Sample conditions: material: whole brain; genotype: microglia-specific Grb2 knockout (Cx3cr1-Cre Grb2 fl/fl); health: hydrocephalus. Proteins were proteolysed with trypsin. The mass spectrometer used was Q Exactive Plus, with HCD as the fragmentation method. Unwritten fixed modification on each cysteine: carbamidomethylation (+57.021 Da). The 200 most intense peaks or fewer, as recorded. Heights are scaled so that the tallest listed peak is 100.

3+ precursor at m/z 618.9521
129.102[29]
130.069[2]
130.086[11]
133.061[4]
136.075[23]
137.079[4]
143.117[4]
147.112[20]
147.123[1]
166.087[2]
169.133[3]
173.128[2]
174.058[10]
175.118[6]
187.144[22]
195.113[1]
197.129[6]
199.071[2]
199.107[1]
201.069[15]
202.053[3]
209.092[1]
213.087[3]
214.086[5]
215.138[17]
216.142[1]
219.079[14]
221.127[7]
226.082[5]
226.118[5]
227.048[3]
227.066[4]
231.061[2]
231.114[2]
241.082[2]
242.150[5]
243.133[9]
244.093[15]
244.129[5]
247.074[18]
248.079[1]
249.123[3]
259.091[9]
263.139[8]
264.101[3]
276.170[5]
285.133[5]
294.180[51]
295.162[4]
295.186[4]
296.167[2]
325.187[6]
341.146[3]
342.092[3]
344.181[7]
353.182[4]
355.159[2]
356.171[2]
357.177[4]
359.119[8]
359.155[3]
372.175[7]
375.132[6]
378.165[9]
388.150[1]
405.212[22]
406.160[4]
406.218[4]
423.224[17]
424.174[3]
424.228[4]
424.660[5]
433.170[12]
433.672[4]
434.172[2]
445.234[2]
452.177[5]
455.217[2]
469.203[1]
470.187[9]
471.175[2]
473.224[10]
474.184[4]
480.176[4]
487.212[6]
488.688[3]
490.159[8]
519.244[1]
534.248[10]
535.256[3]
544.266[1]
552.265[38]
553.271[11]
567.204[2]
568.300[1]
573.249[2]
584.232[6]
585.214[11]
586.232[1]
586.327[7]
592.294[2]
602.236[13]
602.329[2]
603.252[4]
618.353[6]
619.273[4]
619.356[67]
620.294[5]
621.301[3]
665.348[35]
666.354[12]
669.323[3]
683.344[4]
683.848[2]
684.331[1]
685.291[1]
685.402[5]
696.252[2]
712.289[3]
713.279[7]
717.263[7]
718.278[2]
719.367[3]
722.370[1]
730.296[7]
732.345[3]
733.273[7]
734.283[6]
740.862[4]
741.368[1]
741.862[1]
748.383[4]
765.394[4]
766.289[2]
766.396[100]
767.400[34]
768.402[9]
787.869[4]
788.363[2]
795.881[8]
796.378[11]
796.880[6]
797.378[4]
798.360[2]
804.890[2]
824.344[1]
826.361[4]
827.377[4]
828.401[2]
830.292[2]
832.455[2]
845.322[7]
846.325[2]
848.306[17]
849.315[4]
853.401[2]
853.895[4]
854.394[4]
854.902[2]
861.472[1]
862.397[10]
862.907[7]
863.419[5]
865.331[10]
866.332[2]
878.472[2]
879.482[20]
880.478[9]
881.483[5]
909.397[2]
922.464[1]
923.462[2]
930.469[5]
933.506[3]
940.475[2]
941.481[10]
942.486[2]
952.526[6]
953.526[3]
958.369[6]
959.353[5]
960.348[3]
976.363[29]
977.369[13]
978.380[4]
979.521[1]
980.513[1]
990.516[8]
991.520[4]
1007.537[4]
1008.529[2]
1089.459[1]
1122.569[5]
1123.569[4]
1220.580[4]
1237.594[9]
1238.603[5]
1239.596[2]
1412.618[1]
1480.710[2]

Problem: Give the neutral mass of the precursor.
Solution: Multiplying (m/z − 1.00728) by 3 gives a neutral mass of 1853.834 Da.

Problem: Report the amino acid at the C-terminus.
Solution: That is lysine (K).

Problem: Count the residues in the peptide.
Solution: It contains 15 residues.

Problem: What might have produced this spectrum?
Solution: MDQDKDDQITLEEFK
Confidence: very high, 99%
Other possibilities: none

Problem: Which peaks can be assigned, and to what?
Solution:
- 147.112: y1 +K
- 294.180: y2 +F
- 423.224: y3 +E
- 552.265: y4 +E
- 665.348: y5 +L
- 766.396: y6 +T
- 879.482: y7 +I
- 1007.537: y8 +Q
- 1122.569: y9 +D
- 1237.594: y10 +D
- 683.344: y11++ +K
- 1480.710: y12 +D
- 740.862: y12++
- 804.890: y13++ +Q
- 862.397: y14++ +D
- 247.074: b2 +MD
- 375.132: b3 +Q
- 490.159: b4 +D
- 733.273: b6 +KD
- 848.306: b7 +D
- 424.660: b7++
- 976.363: b8 +Q
- 488.688: b8++
- 129.102: y1-H2O
- 130.086: y1-NH3
- 276.170: y2-H2O
- 405.212: y3-H2O
- 748.383: y6-H2O
- 861.472: y7-H2O
- 990.516: y8-NH3
- 732.345: y12-NH3++
- 795.881: y13-H2O++
- 796.378: y13-NH3++
- 853.401: y14-H2O++
- 853.895: y14-NH3++
- 830.292: b7-H2O
- 480.176: b8-NH3++
- 219.079: a2
- 187.144: int IT-CO
- 197.129: int IT-H2O
- 215.138: int IT
- 231.061: int DD
- 241.082: int EE-H2O
- 242.150: int QI
- 243.133: int LE
- 244.093: int DQ
- 244.129: int DK
- 259.091: int EE
- 344.181: int TLE
- 357.177: int DQI
- 359.119: int DQD
- 359.155: int DKD
- 372.175: int LEE
- 388.150: int EEF-H2O
- 406.160: int EEF
- 473.224: int TLEE
- 474.184: int DKDD
- 487.212: int DQDK
- 519.244: int LEEF
- 216.142: int IT 13C
- 248.079: b2 13C
- 295.186: y2 13C
- 406.218: y3-H2O 13C
- 424.228: y3 13C
- 553.271: y4 13C
- 666.354: y5 13C
- 683.848: y11++ 13C
- 734.283: b6 13C
- 741.368: y12++ 13C
- 767.400: y6 13C
- 768.402: y6 13C2
- 796.880: y13-NH3++ 13C
- 797.378: y13-NH3++ 13C2
- 849.315: b7 13C
- 854.394: y14-NH3++ 13C
- 854.902: y14-NH3++ 13C2
- 880.478: y7 13C
- 881.483: y7 13C2
- 977.369: b8 13C
- 978.380: b8 13C2
- 991.520: y8-NH3 13C
- 1123.569: y9 13C
- 1238.603: y10 13C
- 1239.596: y10 13C2